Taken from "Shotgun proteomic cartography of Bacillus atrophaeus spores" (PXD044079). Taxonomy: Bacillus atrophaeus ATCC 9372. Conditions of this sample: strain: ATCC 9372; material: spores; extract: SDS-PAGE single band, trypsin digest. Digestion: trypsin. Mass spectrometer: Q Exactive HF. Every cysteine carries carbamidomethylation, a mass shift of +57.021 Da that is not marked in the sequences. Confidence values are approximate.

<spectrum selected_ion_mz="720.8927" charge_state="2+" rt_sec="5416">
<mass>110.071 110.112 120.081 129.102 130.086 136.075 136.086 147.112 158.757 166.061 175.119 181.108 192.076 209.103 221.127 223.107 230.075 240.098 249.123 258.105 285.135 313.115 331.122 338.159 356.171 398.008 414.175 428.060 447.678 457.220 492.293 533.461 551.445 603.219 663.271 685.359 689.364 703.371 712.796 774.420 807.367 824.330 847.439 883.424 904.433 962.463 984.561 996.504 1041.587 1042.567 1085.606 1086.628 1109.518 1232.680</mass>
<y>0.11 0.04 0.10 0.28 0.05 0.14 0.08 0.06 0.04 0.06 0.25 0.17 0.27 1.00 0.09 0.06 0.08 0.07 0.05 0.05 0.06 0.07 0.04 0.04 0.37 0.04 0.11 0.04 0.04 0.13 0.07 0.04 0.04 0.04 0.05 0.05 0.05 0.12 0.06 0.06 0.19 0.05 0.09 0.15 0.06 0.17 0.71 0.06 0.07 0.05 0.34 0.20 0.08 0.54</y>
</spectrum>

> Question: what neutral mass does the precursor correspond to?
With 1.00728 as the proton mass, (m/z − 1.00728) × 2 = 1439.771 Da.

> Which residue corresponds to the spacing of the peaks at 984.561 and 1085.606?
The spacing comes out at 101.045. That corresponds to threonine (T), residue mass 101.048.

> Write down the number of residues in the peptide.
The peptide has 12 residues.

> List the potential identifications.
AHFTPLSWNVIR (0.99)

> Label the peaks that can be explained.
imm H 110.071; imm F 120.081; y1 175.119; a2 181.108; b2 209.103; FT-CO internal 221.127; FT internal 249.123; HF internal 285.135; b3-H2O 338.159; b3 356.171; b4 457.220; y6 774.420; y8 984.561; y9 1085.606; y10 1232.680

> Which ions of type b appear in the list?
b2, b3 and b4.